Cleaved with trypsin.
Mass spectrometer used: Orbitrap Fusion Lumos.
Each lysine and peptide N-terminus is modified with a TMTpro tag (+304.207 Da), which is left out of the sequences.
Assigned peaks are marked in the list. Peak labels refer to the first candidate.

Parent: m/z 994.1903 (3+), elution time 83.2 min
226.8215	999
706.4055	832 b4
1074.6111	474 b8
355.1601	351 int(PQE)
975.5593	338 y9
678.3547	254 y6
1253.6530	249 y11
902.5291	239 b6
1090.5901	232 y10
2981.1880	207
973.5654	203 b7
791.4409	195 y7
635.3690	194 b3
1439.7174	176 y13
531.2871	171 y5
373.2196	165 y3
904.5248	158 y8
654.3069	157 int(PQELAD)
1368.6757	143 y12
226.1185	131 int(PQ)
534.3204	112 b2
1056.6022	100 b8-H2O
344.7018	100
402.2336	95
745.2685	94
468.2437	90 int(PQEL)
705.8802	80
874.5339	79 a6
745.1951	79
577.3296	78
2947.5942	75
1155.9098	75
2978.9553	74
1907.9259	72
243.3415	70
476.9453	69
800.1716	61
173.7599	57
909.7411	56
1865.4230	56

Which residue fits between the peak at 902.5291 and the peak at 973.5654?
The step is 71.0363; alanine (A) has residue mass 71.0371 and matches it.

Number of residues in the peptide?
It contains 25 residues.

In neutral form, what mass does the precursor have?
With 1.00728 as the proton mass, (m/z − 1.00728) × 3 = 2979.549 Da.

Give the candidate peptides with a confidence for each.
TQTAPVATPQELADYDAIIFGTPTR
Match confidence: near certain, 99%
Other candidates: none close

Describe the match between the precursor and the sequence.
The calculated value is m/z 994.1911, and the resulting error is -0.8 ppm.

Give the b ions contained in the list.
b2, b3, b4, b6, b7 and b8.

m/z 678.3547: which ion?
At m/z 678.3547 the ion is y6, which denotes the last 6 residues (FGTPTR), charge 1+.

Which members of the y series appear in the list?
y3, y5, y6, y7, y8, y9, y10, y11, y12 and y13.